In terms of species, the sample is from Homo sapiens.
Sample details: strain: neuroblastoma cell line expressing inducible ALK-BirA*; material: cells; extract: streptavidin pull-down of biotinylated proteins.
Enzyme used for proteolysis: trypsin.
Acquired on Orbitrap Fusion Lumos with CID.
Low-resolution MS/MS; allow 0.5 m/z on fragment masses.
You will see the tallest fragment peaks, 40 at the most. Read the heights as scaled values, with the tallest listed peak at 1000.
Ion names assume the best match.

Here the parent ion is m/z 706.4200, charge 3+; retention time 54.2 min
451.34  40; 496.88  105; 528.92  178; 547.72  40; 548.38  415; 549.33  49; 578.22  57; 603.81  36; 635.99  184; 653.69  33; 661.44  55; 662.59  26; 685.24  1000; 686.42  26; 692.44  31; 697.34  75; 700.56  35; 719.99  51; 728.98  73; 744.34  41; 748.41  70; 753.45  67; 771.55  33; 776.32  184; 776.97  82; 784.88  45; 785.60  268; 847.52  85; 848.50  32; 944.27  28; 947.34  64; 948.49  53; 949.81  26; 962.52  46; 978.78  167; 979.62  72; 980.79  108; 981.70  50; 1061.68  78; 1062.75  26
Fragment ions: 451.34 = y_1, 528.92 = b_4++, 548.38 = y_2, 549.33 = y_2 iso1, 635.99 = b_6++, 661.44 = y_3, 662.59 = y_3 iso1, 685.24 = b_7++, 728.98 = b_8++, 748.41 = y_4, 776.32 = b_9-H2O++, 785.60 = b_9++, 847.52 = y_5, 848.50 = y_5 iso1, 962.52 = y_6, 1061.68 = y_7, 1062.75 = y_7 iso1
Best match: [TMTpro]-M[Oxidation]K[TMTpro]GDVDVSLPK[TMTpro]
Confidence: 0.98
Mods: a TMTpro tag on the N-terminus, oxidation on M1, a TMTpro tag on K2 and a TMTpro tag on K11 | Formula: C75[13C]21H164N16[15N]6O27S | Protein: Neuroblast differentiation-associated protein AHNAK (AHNAK, Q09666) | Species: Homo sapiens | Measured neutral mass: 2116.238 Da | Stretches of unproven order: M1-D4